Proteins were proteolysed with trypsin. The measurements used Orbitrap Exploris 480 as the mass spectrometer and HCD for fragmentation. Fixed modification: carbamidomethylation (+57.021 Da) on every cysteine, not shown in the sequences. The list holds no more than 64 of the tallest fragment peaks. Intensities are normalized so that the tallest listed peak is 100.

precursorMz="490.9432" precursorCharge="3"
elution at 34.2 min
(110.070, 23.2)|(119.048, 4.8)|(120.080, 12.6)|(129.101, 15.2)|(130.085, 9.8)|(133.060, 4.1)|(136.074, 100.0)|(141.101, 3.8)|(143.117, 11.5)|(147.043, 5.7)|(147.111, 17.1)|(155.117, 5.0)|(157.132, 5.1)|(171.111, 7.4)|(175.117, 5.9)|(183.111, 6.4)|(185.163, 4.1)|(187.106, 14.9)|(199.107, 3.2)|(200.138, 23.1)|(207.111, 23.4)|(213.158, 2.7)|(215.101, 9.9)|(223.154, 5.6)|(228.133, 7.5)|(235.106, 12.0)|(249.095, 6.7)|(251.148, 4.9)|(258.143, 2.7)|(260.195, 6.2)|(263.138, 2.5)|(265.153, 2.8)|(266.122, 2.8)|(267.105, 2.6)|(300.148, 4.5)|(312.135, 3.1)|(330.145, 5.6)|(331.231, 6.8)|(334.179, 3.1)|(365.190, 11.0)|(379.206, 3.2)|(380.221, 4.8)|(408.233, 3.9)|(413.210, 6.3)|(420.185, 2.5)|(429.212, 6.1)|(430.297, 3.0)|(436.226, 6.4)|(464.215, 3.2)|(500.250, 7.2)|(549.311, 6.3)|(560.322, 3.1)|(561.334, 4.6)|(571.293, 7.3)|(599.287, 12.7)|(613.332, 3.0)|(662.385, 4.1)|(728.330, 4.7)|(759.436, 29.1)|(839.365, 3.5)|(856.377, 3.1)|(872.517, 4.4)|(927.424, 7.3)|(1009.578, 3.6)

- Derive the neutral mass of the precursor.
  Taking the proton mass 1.00728 off the m/z and then multiplying by 3 gives 1469.808 Da.

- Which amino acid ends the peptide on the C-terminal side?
  Residue: lysine (K).

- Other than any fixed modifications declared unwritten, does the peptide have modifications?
  No.

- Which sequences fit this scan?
  YAVQHIPTMVALK, firm

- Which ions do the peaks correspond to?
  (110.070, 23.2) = imm H|(119.048, 4.8) = unknown|(120.080, 12.6) = unknown|(129.101, 15.2) = y1-H2O|(130.085, 9.8) = y1-NH3|(133.060, 4.1) = unknown|(136.074, 100.0) = imm Y|(141.101, 3.8) = unknown|(143.117, 11.5) = internal AV-CO|(147.043, 5.7) = unknown|(147.111, 17.1) = y1|(155.117, 5.0) = unknown|(157.132, 5.1) = unknown|(171.111, 7.4) = internal AV|(175.117, 5.9) = unknown|(183.111, 6.4) = unknown|(185.163, 4.1) = unknown|(187.106, 14.9) = unknown|(199.107, 3.2) = internal PT|(200.138, 23.1) = internal VQ-CO|(207.111, 23.4) = a2|(213.158, 2.7) = unknown|(215.101, 9.9) = unknown|(223.154, 5.6) = internal HI-CO|(228.133, 7.5) = internal VQ|(235.106, 12.0) = b2|(249.095, 6.7) = unknown|(251.148, 4.9) = internal HI|(258.143, 2.7) = unknown|(260.195, 6.2) = y2|(263.138, 2.5) = unknown|(265.153, 2.8) = unknown|(266.122, 2.8) = internal QH|(267.105, 2.6) = unknown|(300.148, 4.5) = b5++|(312.135, 3.1) = internal PTM-H2O|(330.145, 5.6) = internal PTM|(331.231, 6.8) = y3|(334.179, 3.1) = unknown|(365.190, 11.0) = internal VQH|(379.206, 3.2) = internal QHI|(380.221, 4.8) = y7++|(408.233, 3.9) = unknown|(413.210, 6.3) = unknown|(420.185, 2.5) = unknown|(429.212, 6.1) = internal PTMV|(430.297, 3.0) = y4|(436.226, 6.4) = internal AVQH|(464.215, 3.2) = unknown|(500.250, 7.2) = internal PTMVA|(549.311, 6.3) = unknown|(560.322, 3.1) = y10-H2O++|(561.334, 4.6) = y5|(571.293, 7.3) = a5|(599.287, 12.7) = b5|(613.332, 3.0) = internal PTMVAL|(662.385, 4.1) = y6|(728.330, 4.7) = unknown|(759.436, 29.1) = y7|(839.365, 3.5) = unknown|(856.377, 3.1) = unknown|(872.517, 4.4) = y8|(927.424, 7.3) = unknown|(1009.578, 3.6) = y9

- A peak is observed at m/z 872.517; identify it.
  The annotation at m/z 872.517 is y8, which stands for the last 8 residues (IPTMVALK), charge 1+.